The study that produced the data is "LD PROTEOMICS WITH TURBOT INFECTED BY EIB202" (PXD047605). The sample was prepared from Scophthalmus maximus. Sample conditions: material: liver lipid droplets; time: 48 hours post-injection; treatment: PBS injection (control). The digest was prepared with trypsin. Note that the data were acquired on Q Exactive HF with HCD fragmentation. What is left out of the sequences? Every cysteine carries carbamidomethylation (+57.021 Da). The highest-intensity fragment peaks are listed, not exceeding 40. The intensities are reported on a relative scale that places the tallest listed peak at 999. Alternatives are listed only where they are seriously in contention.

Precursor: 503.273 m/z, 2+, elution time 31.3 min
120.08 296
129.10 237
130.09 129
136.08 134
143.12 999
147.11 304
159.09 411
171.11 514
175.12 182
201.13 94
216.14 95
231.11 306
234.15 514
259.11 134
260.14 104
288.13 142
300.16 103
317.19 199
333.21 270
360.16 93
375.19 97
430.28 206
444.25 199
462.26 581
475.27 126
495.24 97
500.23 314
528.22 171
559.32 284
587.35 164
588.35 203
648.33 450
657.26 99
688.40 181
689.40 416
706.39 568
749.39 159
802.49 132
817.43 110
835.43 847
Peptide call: AVEFEIAAR
Confidence: high, 99%
Modified residues: none | Formula: C45H72N12O14 | Theoretical neutral mass: 1004.5291 Da | Matched intensity: 39% | Backbone bonds with an ion: 6 of 8
Fragment matches: 120.08: immonium F; 143.12: a2; 171.11: b2; 175.12: y1; 300.16: b3; 317.19: y3; 430.28: y4; 559.32: y5; 706.39: y6; 835.43: y7